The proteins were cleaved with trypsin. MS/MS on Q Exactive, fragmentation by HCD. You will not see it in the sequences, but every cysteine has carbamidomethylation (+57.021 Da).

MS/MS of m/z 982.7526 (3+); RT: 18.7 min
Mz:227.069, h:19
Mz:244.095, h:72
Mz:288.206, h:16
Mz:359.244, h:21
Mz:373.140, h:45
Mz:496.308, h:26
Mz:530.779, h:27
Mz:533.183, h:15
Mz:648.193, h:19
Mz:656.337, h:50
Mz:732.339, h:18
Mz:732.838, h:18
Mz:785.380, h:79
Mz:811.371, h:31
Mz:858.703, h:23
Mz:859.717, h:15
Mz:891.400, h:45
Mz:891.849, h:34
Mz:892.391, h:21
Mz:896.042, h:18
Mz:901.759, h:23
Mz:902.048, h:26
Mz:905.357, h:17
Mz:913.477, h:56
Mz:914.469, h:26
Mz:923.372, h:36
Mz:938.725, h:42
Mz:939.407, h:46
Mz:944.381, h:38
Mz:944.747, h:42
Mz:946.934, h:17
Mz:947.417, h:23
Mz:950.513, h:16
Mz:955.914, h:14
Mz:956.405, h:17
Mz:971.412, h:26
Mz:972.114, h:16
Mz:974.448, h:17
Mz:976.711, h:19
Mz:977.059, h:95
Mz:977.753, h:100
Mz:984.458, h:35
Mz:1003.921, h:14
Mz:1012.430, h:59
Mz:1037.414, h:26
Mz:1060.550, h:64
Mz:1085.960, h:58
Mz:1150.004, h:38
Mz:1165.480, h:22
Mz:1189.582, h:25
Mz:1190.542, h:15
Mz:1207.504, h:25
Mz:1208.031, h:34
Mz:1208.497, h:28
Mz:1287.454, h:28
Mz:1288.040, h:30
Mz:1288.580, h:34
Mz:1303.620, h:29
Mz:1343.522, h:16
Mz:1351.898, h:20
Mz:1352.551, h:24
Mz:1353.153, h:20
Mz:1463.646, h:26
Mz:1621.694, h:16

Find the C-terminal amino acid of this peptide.
Arginine (R)

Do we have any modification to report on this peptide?
No, none.

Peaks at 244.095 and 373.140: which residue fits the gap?
The gap is 129.045, which matches glutamate (E), residue mass 129.043.

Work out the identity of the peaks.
[(288.206, "y2"), (359.244, "y3"), (496.308, "y4"), (656.337, "y5"), (785.380, "y6"), (913.477, "y7"), (1060.550, "y8"), (530.779, "y8^2"), (1189.582, "y9"), (1303.620, "y10"), (1463.646, "y11"), (732.339, "y11^2"), (1621.694, "y13"), (811.371, "y13^2"), (891.400, "y14^2"), (1012.430, "y16^2"), (1085.960, "y17^2"), (1150.004, "y18^2"), (1207.504, "y19^2"), (858.703, "y20^3"), (244.095, "b2"), (373.140, "b3"), (648.193, "b5"), (923.372, "b7"), (1037.414, "b8"), (1165.480, "b9"), (1003.921, "y16-17^2"), (1343.522, "y21-17^2"), (227.069, "b2-17"), (905.357, "b7-18"), (977.059, "precursor-17^3"), (732.838, "y11^2+i")]

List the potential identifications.
DQECDKFNQCGTCNEFKECHAIR - 99%